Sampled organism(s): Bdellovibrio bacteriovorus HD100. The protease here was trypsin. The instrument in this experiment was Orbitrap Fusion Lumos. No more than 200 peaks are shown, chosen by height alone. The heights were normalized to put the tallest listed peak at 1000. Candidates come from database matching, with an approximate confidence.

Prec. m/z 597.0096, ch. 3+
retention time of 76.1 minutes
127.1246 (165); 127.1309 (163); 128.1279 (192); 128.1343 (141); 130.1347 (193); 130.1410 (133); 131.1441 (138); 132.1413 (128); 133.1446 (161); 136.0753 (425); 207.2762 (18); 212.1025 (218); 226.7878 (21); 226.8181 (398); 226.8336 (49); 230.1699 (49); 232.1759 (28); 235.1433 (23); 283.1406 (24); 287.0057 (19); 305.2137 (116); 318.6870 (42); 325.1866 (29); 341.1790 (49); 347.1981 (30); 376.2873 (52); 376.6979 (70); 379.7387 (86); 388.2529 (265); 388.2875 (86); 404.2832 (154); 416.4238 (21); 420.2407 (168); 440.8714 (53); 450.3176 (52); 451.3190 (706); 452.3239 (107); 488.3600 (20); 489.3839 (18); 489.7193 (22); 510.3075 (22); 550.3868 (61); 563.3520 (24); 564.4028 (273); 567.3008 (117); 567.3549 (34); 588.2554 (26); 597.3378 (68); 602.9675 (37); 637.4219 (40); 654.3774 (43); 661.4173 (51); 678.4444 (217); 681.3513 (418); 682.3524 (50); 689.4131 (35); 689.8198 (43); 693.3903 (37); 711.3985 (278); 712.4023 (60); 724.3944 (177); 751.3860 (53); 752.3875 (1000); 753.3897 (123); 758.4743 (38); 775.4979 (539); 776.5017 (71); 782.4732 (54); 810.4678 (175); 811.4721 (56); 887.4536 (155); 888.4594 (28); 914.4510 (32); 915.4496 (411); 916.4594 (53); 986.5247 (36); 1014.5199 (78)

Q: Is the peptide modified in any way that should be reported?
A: Yes, it carries a TMTpro tag on the N-terminus and a TMTpro tag on K10.

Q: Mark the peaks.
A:
| m/z | ion |
|---|---|
| 127.1246 | reporter |
| 127.1309 | reporter |
| 128.1279 | reporter |
| 128.1343 | reporter |
| 130.1347 | reporter |
| 130.1410 | reporter |
| 131.1441 | reporter |
| 132.1413 | reporter |
| 133.1446 | reporter |
| 136.0753 | Y immonium |
| 212.1025 | int PN |
| 305.2137 | tag ion |
| 325.1866 | int PNL |
| 379.7387 | y4-NH3²⁺ |
| 388.2529 | y4²⁺ |
| 420.2407 | b1 |
| 451.3190 | y1 |
| 452.3239 | y1 M+1 |
| 564.4028 | y2 |
| 661.4173 | y3-NH3 |
| 678.4444 | y3 |
| 681.3513 | b3 |
| 682.3524 | b3 M+1 |
| 724.3944 | a4 |
| 752.3875 | b4 |
| 753.3897 | b4 M+1 |
| 758.4743 | y4-NH3 |
| 775.4979 | y4 |
| 776.5017 | y4 M+1 |
| 887.4536 | a5 |
| 888.4594 | a5 M+1 |
| 915.4496 | b5 |
| 916.4594 | b5 M+1 |
| 986.5247 | a6 |
| 1014.5199 | b6 |

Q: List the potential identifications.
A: (tmtpro)-DFNAYVPNLK(tmtpro) (almost certain)

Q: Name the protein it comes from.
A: Uncharacterized protein TP-0789 domain-containing protein (Bd3159, Q6MIJ7), residues 84 to 93.

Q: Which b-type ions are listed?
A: b1, b3, b4, b5 and b6.

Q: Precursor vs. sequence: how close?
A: Expected m/z 597.0095; deviation +0.1 ppm.